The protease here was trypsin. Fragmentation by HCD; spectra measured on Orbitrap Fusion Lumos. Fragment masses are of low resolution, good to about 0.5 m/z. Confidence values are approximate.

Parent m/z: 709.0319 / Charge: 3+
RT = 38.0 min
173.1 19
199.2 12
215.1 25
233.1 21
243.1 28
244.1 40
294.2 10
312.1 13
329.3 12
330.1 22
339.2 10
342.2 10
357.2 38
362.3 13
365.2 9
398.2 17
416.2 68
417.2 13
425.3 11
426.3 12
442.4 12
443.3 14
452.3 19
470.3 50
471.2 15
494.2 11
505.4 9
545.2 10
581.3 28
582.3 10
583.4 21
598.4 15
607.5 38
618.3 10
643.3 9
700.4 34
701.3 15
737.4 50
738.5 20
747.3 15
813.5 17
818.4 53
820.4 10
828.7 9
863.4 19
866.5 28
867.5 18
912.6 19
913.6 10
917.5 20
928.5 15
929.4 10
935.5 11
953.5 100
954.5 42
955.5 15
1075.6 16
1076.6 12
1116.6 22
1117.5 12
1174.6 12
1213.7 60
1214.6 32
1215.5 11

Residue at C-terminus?
Lysine, i.e. K.

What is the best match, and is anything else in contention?
TAALLIGTGNPYSEGVSEAFK
Est. probability: 99%

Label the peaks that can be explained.
ion	m/z
y2	294.2
y3	365.2
y4	494.2
y5	581.3
y7	737.4
y8	866.5
y9	953.5
y10	1116.6
y11	1213.7
y11^2	607.5
y16^2	828.7
b2	173.1
b3	244.1
b4	357.2
b5	470.3
b6	583.4
b10	912.6
b11^2	505.4
y9-18	935.5
b4-18	339.2
b5-18	452.3
a4	329.3
b5 M+1	471.2
y5 M+1	582.3
y7 M+1	738.5
y8 M+1	867.5
b10 M+1	913.6
y9 M+1	954.5
y10 M+1	1117.5
y11 M+1	1214.6

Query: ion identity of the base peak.
The peak at m/z 953.5 is y9: the last 9 residues (SEGVSEAFK), charge 1+.

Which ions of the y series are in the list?
y2, y3, y4, y5, y7, y8, y9, y10, y11 and y16.